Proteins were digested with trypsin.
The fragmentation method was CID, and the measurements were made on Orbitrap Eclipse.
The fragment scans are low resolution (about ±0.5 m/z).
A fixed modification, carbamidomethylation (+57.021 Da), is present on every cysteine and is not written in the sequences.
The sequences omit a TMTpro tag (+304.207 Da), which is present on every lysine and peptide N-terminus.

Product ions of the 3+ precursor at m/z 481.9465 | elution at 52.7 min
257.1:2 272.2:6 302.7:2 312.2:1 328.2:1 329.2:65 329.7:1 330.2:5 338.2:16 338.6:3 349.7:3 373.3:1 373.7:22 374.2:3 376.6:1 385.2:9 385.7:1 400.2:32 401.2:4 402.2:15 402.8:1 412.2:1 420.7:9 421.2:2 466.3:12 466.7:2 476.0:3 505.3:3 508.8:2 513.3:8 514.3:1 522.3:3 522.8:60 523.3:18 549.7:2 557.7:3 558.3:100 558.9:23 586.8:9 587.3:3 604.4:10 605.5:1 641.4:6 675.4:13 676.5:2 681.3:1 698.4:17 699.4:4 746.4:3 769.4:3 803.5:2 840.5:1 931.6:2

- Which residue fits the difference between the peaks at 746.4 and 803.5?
  The gap amounts to 57.1; the matching residue is glycine (G) at residue mass 57.0.

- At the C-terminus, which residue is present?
  Arginine [R].

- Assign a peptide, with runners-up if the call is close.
  EAVAAGQLAGPR
Certainty: confident
Could also be: -

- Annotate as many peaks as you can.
    272.2 y2
  329.2 y3
  400.2 y4
  513.3 y5
  641.4 y6
  698.4 y7
  349.7 y7^2
  769.4 y8
  385.2 y8^2
  840.5 y9
  420.7 y9^2
  505.3 b2
  604.4 b3
  675.4 b4
  338.2 b4^2
  746.4 b5
  373.7 b5^2
  803.5 b6
  402.2 b6^2
  931.6 b7
  466.3 b7^2
  522.8 b8^2
  558.3 b9^2
  586.8 b10^2
  476.0 precursor-H2O^3
  401.2 y4+i
  514.3 y5+i
  605.5 b3+i
  676.5 b4+i
  699.4 y7+i